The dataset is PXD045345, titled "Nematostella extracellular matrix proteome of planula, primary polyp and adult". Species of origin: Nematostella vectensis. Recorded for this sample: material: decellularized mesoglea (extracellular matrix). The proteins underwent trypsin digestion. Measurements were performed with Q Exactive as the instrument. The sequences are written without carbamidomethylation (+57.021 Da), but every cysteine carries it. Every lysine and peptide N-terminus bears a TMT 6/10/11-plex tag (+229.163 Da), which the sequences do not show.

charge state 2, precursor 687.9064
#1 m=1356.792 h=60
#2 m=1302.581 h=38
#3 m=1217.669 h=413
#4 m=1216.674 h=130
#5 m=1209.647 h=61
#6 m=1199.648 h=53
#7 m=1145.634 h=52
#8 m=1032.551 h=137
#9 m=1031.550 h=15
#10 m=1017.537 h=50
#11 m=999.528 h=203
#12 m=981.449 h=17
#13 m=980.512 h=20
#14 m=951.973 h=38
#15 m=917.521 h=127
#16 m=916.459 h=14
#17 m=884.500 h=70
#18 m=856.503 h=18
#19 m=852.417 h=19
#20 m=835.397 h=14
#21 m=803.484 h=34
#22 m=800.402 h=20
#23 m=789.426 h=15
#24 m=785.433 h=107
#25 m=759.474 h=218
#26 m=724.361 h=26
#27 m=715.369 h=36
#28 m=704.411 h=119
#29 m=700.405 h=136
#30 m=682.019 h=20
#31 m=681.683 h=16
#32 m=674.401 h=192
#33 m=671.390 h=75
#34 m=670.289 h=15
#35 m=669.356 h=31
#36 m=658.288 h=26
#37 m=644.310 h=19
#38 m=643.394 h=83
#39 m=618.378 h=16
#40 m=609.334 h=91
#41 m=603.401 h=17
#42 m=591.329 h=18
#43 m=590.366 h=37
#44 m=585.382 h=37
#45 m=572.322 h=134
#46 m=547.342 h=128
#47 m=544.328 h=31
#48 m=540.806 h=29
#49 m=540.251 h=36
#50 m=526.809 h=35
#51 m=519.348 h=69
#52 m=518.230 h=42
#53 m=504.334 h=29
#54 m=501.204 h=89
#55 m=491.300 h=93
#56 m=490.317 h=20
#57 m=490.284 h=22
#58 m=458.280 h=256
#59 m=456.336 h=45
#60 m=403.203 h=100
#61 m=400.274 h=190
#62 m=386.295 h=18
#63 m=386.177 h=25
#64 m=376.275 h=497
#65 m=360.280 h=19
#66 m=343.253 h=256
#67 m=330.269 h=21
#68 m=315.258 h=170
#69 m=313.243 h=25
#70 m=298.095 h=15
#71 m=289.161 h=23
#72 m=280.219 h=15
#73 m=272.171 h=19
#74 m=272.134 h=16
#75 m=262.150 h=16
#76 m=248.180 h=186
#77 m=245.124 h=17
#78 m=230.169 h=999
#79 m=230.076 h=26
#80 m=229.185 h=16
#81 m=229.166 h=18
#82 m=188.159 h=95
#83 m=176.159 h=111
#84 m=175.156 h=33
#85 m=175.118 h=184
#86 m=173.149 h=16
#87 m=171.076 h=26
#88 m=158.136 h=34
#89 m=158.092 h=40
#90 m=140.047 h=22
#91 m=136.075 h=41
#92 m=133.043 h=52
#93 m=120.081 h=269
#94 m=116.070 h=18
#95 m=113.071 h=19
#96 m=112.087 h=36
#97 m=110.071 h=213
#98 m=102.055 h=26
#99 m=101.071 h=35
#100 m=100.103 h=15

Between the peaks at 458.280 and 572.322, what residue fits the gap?
For a gap of 114.042, the match is asparagine (N), with residue mass 114.043.

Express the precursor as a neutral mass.
1373.798 Da, which is the difference m/z − 1.00728 multiplied by 2.

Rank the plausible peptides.
LDNVNVDK - firm

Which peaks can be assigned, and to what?
230.169 [intact tag], 315.258 [a1], 343.253 [b1], 376.275 [y1], 458.280 [b2], 491.300 [y2], 544.328 [a3], 572.322 [b3], 590.366 [y3], 643.394 [a4], 671.390 [b4], 704.411 [y4], 785.433 [b5], 803.484 [y5], 856.503 [a6], 884.500 [b6], 917.521 [y6], 999.528 [b7], 1032.551 [y7]

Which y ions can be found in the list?
y1, y2, y3, y4, y5, y6 and y7.

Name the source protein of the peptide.
Paraoxonase (NEMVEDRAFT_v1g105221, A7S5F8), residues 171 to 178; the same sequence is also encoded elsewhere (other genes: 1).